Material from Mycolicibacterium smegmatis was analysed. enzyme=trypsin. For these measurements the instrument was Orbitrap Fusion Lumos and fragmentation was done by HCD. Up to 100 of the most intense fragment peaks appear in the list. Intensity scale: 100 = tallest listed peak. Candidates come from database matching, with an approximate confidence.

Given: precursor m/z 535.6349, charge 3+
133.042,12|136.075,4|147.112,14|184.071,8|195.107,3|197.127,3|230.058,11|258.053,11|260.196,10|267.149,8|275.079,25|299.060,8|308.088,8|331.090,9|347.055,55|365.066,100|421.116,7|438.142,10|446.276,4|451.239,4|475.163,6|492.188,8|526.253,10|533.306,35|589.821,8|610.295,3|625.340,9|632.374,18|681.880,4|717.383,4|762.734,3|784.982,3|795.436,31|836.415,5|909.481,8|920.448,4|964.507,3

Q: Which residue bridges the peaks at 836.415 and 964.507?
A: The distance between the peaks is 128.092, which fits the residue mass of lysine (K), 128.095.

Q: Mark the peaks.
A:
147.112  y1
197.127  y3 2+
836.415  y7
964.507  y8
589.821  y10 2+
625.340  y11 2+
681.880  y12 2+

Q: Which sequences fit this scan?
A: ELLATLKEQGEFVK
Confidence in the match: 99%
Close rivals: -

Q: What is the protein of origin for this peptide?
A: Translation initiation factor IF-2 (infB, I7FJV9), residues 20 to 33.

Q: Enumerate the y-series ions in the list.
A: y1, y3, y7, y8, y10, y11 and y12.